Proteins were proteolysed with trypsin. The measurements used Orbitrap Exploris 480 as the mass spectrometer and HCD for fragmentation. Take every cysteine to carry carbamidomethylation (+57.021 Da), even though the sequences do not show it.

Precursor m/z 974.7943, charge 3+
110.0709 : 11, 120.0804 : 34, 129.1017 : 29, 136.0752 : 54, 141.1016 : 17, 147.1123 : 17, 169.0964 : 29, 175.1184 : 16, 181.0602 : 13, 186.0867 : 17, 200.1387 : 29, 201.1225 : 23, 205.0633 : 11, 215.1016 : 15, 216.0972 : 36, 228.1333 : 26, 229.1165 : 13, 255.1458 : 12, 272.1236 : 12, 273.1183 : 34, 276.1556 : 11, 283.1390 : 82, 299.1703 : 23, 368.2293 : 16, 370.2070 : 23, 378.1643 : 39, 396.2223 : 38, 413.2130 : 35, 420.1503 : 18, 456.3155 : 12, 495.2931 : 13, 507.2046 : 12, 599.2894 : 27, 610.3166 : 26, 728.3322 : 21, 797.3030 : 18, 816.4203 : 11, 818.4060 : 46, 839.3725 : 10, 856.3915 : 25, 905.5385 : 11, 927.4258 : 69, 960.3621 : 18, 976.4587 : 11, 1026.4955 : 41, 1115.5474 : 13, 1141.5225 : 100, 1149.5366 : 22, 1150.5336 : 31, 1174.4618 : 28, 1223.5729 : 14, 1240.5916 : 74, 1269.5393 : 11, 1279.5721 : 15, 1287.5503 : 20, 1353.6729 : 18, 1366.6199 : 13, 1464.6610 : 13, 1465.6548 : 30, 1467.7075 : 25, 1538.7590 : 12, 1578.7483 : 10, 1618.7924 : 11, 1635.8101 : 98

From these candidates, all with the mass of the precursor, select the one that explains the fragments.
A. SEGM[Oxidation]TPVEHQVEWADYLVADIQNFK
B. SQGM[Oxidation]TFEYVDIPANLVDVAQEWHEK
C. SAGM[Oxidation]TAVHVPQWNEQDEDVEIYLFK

SQGM[Oxidation]TFEYVDIPANLVDVAQEWHEK (B). The matched b and y ions number 2 for A, 22 for B and 2 for C.

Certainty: 99%
Annotation: 1141.5225 is y9 | 1635.8101 is y14 | 283.1390 is internal PAN | 1240.5916 is y10 | 927.4258 is y7 | 136.0752 is imm(Y) | 818.4060 is y14 2+ | 1026.4955 is y8 | 378.1643 is internal TFE | 396.2223 is internal IPAN | 216.0972 is b2 | 413.2130 is y3 | 120.0804 is imm(F) | 273.1183 is b3 | 200.1387 is internal NL-CO | 169.0964 is internal PA | 129.1017 is y1-H2O | 1174.4618 is b10 | 599.2894 is y4 | 610.3166 is internal PANLVD | 228.1333 is internal NL | 1467.7075 is y12 | 856.3915 is y6 | 299.1703 is internal ANL | 201.1225 is internal DI-CO | 728.3322 is y5 | 1287.5503 is b11 | 1353.6729 is y11 | 797.3030 is b7 | 960.3621 is b8 | 420.1503 is b4 | 141.1016 is internal PA-CO | 147.1123 is y1 | 186.0867 is internal QG | 215.1016 is internal VD | 1223.5729 is y10-NH3 | 229.1165 is internal DI | 495.2931 is internal PANLV | 1538.7590 is y13 | 507.2046 is internal EYVD | 1269.5393 is b11-H2O | 1618.7924 is y14-NH3 | 110.0709 is imm(H) | 205.0633 is internal GM[Oxidation] | 276.1556 is y2 | 839.3725 is y6-NH3